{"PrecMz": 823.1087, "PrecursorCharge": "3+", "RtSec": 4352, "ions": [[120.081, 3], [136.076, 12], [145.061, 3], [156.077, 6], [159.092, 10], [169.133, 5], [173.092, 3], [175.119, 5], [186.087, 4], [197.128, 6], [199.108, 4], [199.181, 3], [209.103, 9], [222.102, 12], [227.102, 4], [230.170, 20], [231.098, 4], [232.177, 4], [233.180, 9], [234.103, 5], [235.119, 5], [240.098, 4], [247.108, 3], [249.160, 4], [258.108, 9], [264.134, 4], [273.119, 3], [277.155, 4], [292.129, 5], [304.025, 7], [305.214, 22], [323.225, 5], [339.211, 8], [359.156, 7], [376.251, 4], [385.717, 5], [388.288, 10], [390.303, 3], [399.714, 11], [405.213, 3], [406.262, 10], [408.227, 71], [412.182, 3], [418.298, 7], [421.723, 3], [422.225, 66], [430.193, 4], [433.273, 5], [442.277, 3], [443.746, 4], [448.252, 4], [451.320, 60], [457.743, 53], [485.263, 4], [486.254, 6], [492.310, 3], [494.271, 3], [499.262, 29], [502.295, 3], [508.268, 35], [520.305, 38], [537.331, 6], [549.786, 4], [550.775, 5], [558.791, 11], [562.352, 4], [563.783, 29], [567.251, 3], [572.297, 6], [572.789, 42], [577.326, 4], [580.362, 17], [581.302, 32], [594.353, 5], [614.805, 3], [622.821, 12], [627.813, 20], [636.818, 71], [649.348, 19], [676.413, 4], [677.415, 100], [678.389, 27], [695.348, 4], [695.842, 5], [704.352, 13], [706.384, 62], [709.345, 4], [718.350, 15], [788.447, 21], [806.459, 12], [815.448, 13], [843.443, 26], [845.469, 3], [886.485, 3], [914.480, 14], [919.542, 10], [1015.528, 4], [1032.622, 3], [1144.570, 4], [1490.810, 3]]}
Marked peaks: y1+ (451.32), y2+ (580.36), y3+ (677.42), y3++ (339.21), y4+ (806.46), y5+ (919.54), y6+ (1032.62), b1+ (406.26), b2+ (520.31), b3+ (706.38), b4+ (843.44), b4++ (422.23), b5+ (914.48), b5++ (457.74), b6+ (1015.53), b6++ (508.27), b7+ (1144.57), b7++ (572.79), b8++ (636.82), b9++ (718.35), y2-H2O+ (562.35), y4-H2O+ (788.45), b2-H2O+ (502.30), b6-H2O++ (499.26), b7-H2O++ (563.78), b8-H2O++ (627.81), b9-H2O++ (709.35), a2+ (492.31), a3+ (678.39), a4+ (815.45), a5+ (886.49), int(AT) (173.09), int(EP-CO) (199.11), int(HA) (209.10), int(EP) (227.10), int(TE) (231.10), int(EQ-H2O) (240.10), int(YI-CO) (249.16), int(EQ) (258.11), int(QY-CO) (264.13), int(YI) (277.16), int(QY) (292.13), int(TEQ) (359.16), int(QYI) (405.21), int(ATEQ) (430.19), imm(Y) (136.08), imm(W) (159.09), intact tag (305.21)
Matches:
1. [TMTpro]-TNWHATEQYIIEPEK[TMTpro] | 0.99
PTMs: a TMTpro tag on the N-terminus and a TMTpro tag on K15; Molecular formula: C100[13C]14H173N23[15N]4O33; Monoisotopic mass: 2466.3040 Da; Intensity explained: 70%; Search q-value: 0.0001; Protein match: Dimethylglycine dehydrogenase, mitochondrial (Dmgdh, Q63342); Measured neutral mass: 2466.304 Da; Order not shown by the fragments: none

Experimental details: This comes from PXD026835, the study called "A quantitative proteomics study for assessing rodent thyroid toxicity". Sample source (organism): Rattus norvegicus. Peptides were produced with trypsin as the protease. Fragmentation: HCD; instrument: Q Exactive HF.